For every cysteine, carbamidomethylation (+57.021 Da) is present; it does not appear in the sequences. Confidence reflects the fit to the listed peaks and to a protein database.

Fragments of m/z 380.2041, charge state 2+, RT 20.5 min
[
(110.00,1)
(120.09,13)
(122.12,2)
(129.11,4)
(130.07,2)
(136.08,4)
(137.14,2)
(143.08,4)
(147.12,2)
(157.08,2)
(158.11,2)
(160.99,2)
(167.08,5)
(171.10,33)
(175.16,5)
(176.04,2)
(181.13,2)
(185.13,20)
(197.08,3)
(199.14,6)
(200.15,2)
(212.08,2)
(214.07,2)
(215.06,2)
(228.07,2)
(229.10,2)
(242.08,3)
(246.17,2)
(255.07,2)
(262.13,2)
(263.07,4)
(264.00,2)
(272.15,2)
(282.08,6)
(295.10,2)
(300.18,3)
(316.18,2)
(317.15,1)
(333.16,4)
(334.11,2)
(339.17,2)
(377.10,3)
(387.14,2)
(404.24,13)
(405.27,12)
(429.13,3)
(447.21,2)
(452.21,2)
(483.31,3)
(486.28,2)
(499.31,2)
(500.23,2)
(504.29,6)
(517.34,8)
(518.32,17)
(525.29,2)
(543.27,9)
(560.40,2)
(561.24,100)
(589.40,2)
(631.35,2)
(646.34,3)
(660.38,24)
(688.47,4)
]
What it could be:
- VVGGFDR[+10.0083]	99%
Modified residues: a heavy SILAC label on R7
Elemental formula: C27[13C]6H52N6[15N]4O10
Theoretical neutral mass: 758.3951 Da
Mass error: -1.9 ppm
Matched intensity: 59%
Backbone bonds with an ion: 5 of 6
Source protein: 28S rRNA (cytosine(4447)-C(5))-methyltransferase (NOP2, P46087)
Residues: 450-456
Species: Homo sapiens
Residues whose order the peaks leave open: G4-F5
Peak annotations: 185.13 y1 +R[+10.0083] | 300.18 y2 +D | 504.29 y4 +GF | 561.24 y5 +G | 660.38 y6 +V | 199.14 b2 +VV | 167.08 y1-18 | 282.08 y2-18 | 429.13 y3-18 | 543.27 y5-18 | 181.13 b2-18 | 171.10 a2 | 120.09 Imm-F

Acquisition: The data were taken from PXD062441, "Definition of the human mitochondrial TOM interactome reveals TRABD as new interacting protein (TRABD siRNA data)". Sample source (organism): Homo sapiens. Conditions of this sample: strain: HEK293 Flp-In T-REx; material: whole cell lysate; medium: SILAC DMEM high glucose with 10% dialyzed FBS; time: 72 h after siRNA transfection; silac mix: TRABD siRNA versus non-targeting siRNA. Enzyme used for proteolysis: trypsin. The peptide ions were fragmented by HCD; the mass spectrometer was Orbitrap Ascend. The fragment scans are low resolution (about ±0.5 m/z).